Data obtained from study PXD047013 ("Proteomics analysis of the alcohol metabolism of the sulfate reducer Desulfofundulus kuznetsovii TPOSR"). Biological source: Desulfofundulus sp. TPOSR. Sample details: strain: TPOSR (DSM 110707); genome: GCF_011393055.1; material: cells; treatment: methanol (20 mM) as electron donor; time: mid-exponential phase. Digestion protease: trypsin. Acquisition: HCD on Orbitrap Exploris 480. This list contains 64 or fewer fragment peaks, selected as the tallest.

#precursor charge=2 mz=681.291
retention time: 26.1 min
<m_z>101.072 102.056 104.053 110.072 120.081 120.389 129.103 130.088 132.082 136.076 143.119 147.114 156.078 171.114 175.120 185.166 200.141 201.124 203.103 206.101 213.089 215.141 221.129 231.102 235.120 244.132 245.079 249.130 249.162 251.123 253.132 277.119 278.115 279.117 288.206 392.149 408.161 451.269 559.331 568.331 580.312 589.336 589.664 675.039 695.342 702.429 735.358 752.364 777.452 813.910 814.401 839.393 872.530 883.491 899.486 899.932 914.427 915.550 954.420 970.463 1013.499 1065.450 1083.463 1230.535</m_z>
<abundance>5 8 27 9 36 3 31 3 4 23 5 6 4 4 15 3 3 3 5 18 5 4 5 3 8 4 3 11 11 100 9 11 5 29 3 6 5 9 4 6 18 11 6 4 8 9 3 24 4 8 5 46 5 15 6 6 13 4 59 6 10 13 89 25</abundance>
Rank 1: MFEDSGDEYLR [99%]
PTMs: none; Monoisotopic mass: 1360.5605 Da; Protein: Phosphoenolpyruvate-protein phosphotransferase (SAMN02745219_02478, A0A1M6J0X3); Location: 113-123; Observed mass: 1360.567 Da
Matched peaks:
a2: 251.123
y9: 1083.463
y8: 954.420
y7: 839.393
immonium F: 120.081
b2: 279.117
immonium M: 104.053
y10: 1230.535
y6: 752.364
immonium Y: 136.076
y4: 580.312
y1: 175.120
y9-18: 1065.450
internal-FE: 277.119
y3: 451.269
immonium E: 102.056
y5: 695.342
internal-FED: 392.149
b3: 408.161
y2: 288.206
internal-ED: 245.079